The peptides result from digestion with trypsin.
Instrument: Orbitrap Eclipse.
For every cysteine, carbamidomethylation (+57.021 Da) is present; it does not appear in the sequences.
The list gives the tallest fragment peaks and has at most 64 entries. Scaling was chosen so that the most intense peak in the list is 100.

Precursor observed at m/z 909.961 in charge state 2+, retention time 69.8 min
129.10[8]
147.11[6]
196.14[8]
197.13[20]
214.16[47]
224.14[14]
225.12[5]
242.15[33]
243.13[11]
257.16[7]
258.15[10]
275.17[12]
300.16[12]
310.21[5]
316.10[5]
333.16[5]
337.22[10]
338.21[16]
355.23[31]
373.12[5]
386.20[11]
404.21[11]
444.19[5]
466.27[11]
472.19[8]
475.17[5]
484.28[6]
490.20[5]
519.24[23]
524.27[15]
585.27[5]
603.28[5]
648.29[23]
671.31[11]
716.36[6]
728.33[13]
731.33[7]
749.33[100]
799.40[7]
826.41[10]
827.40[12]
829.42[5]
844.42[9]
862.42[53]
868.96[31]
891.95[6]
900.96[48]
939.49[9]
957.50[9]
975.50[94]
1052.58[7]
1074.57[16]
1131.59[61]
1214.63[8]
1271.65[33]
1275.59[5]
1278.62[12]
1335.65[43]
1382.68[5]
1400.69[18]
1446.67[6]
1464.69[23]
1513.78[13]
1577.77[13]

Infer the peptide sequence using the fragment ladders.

The precursor has m/z 909.961 and charge 2+, which gives a neutral mass of 1817.907 Da.

y fragments, read from the C-terminus, starting with one water and one proton (19.018):
y1 147.11: +128.09 = K
y2 275.17: +128.06 = Q
y3 404.21: +129.04 = E
y4 519.24: +115.03 = D
y5 648.29: +129.05 = E
y6 749.33: +101.04 = T
y7 862.42: +113.09 = L/I
y8 975.50: +113.08 = L/I
y9 1074.57: +99.07 = V
y10 1131.59: +57.02 = G
y11 1278.62: +147.03 = M(+15.99)
y12 1335.65: +57.03 = G
y13 1464.69: +129.04 = E
y14 1577.77: +113.08 = L/I
Interval from the last y ion to the full peptide (MH+): 241.14 = perhaps L/I + Q (order unknown)

Take a proton (1.007) as the start and read the b series from the N-terminus:
b2 242.15: +241.14 = perhaps L/I + Q (order unknown)
b3 355.23: +113.08 = L/I
b4 484.28: +129.05 = E
b? 844.42: +360.14 = a stretch that the mass alone does not identify
b? 957.50: +113.08 = L/I

Combined: [241.14 Da]LEGM(+15.99)GVLLTEDEQK. These steps give only the mass of each gap. Read L as L or I.

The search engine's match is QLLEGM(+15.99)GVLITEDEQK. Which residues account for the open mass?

The gap of 241.14 is QL, calculated 241.143.
The peptide's calculated mass is 1817.908 Da.

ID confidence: confident
Assigned peaks:
  147.11 y1
  275.17 y2
  404.21 y3
  519.24 y4
  648.29 y5
  749.33 y6
  862.42 y7
  975.50 y8
  1074.57 y9
  1131.59 y10
  1278.62 y11
  1335.65 y12
  1464.69 y13
  1577.77 y14
  242.15 b2
  355.23 b3
  484.28 b4
  844.42 b8
  957.50 b9
  129.10 y1-H2O
  257.16 y2-H2O
  258.15 y2-NH3
  386.20 y3-H2O
  1214.63 y11-CH4SO
  1271.65 y12-CH4SO
  1400.69 y13-CH4SO
  1446.67 y13-H2O
  1513.78 y14-CH4SO
  224.14 b2-H2O
  225.12 b2-NH3
  337.22 b3-H2O
  338.21 b3-NH3
  466.27 b4-H2O
  524.27 b5-NH3
  671.31 b6-NH3
  728.33 b7-NH3
  826.41 b8-H2O
  827.40 b8-NH3
  939.49 b9-H2O
  1052.58 b10-H2O
  214.16 a2
  900.96 parent-H2O++
  243.13 internal LE
  300.16 internal LEG
  475.17 internal TEDE